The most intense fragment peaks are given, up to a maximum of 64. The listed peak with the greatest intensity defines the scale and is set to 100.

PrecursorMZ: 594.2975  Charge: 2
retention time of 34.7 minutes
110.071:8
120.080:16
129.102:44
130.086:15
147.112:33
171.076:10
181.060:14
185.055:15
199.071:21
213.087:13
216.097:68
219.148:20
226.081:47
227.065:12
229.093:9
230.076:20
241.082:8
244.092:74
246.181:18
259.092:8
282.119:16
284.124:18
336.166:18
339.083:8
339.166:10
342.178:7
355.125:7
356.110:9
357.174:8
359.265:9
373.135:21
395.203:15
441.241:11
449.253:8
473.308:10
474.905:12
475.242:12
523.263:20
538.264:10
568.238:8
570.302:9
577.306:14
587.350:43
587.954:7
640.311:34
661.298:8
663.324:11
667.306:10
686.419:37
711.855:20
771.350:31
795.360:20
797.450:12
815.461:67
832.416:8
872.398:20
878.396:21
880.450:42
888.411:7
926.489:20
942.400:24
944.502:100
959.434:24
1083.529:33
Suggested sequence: NEEEVNNLVK - firm
Formula: C49H82N14O20; Matched intensity: 51%; Bonds covered: 8 of 9; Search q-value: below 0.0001; Source protein: Peroxisomal trans-2-enoyl-CoA reductase (PECR, Q9BY49); Protein positions: 83-92; Taxon: Homo sapiens; Observed mass: 1186.580 Da
Fragment assignments:
129.102 y1-H2O
130.086 y1-NH3
147.112 y1
216.097 a2
226.081 b2-H2O
227.065 b2-NH3
229.093 internal NN
241.082 internal EE-H2O
244.092 b2
246.181 y2
259.092 internal EE
342.178 internal NNL
355.125 b3-H2O
356.110 b3-NH3
359.265 y3
373.135 b3
473.308 y4
587.350 y5
686.419 y6
797.450 y7-H2O
815.461 y7
926.489 y8-H2O
944.502 y8
Looks chimeric with: DNSTMGYMAAK, 2+, precursor 594.75. Ions: b2 230.076, y6 640.311, y7 771.350, y8 872.398, y9 959.434

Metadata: Sample: Homo sapiens. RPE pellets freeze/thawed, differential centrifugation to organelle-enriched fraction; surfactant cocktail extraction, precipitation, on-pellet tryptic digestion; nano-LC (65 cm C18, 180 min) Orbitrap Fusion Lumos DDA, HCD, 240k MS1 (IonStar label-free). Peptides were produced with trypsin as the protease. Instrument used: Orbitrap Fusion Lumos.